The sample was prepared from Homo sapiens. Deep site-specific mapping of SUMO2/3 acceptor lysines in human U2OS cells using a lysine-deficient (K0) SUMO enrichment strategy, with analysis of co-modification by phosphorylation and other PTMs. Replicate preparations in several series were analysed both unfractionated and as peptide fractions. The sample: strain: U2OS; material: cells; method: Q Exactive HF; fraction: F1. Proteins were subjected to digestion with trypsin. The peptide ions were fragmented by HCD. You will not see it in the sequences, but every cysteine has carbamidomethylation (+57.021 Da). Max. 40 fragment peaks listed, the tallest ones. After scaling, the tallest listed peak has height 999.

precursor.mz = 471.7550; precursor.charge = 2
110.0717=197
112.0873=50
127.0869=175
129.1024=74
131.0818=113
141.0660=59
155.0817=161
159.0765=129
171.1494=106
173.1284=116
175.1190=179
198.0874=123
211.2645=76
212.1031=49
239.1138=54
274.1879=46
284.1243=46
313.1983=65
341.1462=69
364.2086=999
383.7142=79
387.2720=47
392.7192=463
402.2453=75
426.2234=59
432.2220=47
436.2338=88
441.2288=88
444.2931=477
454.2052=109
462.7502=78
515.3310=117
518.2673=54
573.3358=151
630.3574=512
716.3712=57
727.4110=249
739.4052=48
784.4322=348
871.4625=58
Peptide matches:
1) ASGPGEGLVR - 99%
Chemical formula: C39H67N13O14
Monoisotopic mass: 941.4930 Da
Precursor mass error: +2.5 ppm
Share of listed intensity explained: 78%
Bond coverage: 9 of 9
Taxon: Homo sapiens
Measured neutral mass: 941.495 Da
Residues the ladder does not order: none
Identified fragments:
imm R-NH3: 112.09
int GP-CO: 127.09
a2+: 131.08
b2-H2O+: 141.07
int GP: 155.08
b2+: 159.08
y1+: 175.12
b3-H2O+: 198.09
int GPG: 212.10
y2+: 274.19
int PGE: 284.12
int GPGE: 341.15
y7++: 364.21
y8-H2O++: 383.71
y3+: 387.27
y8++: 392.72
y9++: 436.23
y4+: 444.29
precursor-H2O++: 462.75
y5+: 573.34
y6+: 630.36
y7+: 727.41
y8+: 784.43
y9+: 871.46